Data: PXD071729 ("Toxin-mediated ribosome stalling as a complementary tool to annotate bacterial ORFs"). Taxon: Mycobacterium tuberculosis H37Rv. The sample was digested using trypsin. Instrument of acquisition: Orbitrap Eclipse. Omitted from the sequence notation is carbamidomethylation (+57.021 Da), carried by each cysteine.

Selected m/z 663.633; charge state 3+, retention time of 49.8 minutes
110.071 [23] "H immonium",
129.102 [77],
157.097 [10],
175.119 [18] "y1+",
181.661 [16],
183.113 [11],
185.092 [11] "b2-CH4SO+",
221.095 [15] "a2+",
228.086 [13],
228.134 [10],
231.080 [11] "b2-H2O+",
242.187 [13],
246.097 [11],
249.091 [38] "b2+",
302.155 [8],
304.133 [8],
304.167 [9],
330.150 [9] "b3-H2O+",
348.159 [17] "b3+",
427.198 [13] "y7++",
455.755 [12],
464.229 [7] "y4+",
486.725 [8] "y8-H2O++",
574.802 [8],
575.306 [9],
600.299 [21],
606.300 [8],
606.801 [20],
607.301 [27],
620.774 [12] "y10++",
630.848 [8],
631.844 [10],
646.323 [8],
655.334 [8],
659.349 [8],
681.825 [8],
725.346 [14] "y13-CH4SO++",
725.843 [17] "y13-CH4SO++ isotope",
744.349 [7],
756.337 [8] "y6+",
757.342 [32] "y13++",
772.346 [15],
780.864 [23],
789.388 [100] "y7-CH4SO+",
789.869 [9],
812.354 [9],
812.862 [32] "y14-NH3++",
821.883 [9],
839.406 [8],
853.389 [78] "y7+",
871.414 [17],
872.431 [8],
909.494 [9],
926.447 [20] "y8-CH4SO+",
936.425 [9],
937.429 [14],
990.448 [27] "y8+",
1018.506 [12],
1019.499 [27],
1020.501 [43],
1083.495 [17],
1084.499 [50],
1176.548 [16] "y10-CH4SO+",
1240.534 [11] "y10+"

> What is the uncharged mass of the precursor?
1987.877 Da, the result of (m/z minus 1.00728) times 3.

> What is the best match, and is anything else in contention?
{"M[+15.9949]TVQSSVSYHPYEM[+15.9949]AAR": 0.99}

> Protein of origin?
Hydroxymycolate synthase MmaA4 (mmaA4, Q79FX8), residues 173 to 189.

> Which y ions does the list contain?
y1, y4, y6, y7, y8, y10 and y13.